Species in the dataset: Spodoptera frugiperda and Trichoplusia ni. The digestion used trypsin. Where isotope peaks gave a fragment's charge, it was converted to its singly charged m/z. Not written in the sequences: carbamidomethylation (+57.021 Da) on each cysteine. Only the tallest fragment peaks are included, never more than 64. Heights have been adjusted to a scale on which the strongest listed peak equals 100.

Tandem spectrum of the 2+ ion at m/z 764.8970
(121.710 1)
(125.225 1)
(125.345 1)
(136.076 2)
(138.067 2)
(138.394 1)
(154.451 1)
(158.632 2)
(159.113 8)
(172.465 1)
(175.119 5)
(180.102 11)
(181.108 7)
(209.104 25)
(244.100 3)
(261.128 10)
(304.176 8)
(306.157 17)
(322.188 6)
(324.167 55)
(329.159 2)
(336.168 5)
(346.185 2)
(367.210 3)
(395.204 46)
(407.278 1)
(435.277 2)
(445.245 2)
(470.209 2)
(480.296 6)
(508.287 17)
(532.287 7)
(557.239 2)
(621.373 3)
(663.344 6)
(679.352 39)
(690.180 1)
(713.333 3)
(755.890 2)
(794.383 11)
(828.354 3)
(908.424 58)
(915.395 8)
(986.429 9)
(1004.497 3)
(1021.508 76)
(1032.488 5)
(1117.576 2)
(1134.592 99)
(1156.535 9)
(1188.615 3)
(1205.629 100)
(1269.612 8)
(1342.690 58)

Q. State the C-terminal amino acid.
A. Arginine [R].

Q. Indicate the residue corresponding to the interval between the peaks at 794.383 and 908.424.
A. The observed gap, 114.041, agrees with the residue mass of asparagine (N), 114.043.

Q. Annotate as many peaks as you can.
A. y1 +R = 175.12, y3 +GN = 346.19, y5 +SV = 532.29, y6 +F = 679.35, y7 +D = 794.38, y8 +N = 908.42, y9 +I = 1021.51, y10 +L = 1134.59, y11 +A = 1205.63, y12 +H = 1342.69, b3 +SVH = 324.17, b4 +A = 395.20, b5 +L = 508.29, b6 +I = 621.37, y3-NH3 = 329.16, y10-NH3 = 1117.58, y11-NH3 = 1188.62, b3-H2O = 306.16, a2 = 159.11, a4 = 367.21, a5 = 480.30, parent-H2O++ = 755.89, int(HA-CO) = 181.11, int(HA) = 209.10, int(HAL) = 322.19

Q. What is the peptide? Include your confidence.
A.
  SVHALINDFSVGNR: almost certain, 99%

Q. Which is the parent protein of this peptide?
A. Protein ROP isoform X1 (LOC118262527, A0A2H1WPV4, Spodoptera frugiperda), residues 83 to 96 (not unique: other genes encoding it, 1).

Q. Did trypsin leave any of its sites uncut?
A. Zero missed sites.

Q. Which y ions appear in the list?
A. y1, y3, y5, y6, y7, y8, y9, y10, y11 and y12.

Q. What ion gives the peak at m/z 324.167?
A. The ion b3 accounts for m/z 324.167: the first 3 residues (SVH), charge 1+.